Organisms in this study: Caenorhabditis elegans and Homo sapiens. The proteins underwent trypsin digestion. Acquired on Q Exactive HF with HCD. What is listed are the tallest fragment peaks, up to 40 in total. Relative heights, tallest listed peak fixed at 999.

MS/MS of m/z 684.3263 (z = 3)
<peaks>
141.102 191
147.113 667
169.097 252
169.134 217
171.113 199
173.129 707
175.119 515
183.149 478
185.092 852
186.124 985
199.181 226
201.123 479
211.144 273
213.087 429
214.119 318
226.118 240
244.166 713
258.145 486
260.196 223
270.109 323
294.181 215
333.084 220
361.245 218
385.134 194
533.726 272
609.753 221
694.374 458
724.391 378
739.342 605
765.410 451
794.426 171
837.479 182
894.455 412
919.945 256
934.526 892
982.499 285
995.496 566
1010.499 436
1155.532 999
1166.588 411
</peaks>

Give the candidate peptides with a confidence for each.
DPGDC(cam)VETDKPISFETLK (0.99)

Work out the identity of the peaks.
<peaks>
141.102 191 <?>
147.113 667 <y1>
169.097 252 <?>
169.134 217 <?>
171.113 199 <?>
173.129 707 <?>
175.119 515 <?>
183.149 478 <?>
185.092 852 <a2>
186.124 985 <?>
199.181 226 <?>
201.123 479 <?>
211.144 273 <?>
213.087 429 <b2>
214.119 318 <?>
226.118 240 <?>
244.166 713 <?>
258.145 486 <?>
260.196 223 <y2>
270.109 323 <b3>
294.181 215 <?>
333.084 220 <internal-GDC(cam)>
361.245 218 <y3>
385.134 194 <b4>
533.726 272 <?>
609.753 221 <?>
694.374 458 <?>
724.391 378 <y6>
739.342 605 <?>
765.410 451 <?>
794.426 171 <?>
837.479 182 <y7>
894.455 412 <?>
919.945 256 <y16++>
934.526 892 <y8>
982.499 285 <?>
995.496 566 <?>
1010.499 436 <?>
1155.532 999 <?>
1166.588 411 <?>
</peaks>

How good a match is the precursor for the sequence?
The theoretical value, m/z 684.3261, yields a relative error of +0.3 ppm.

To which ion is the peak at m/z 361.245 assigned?
Peak m/z 361.245 -> y3: the last 3 residues (TLK), charge 1+.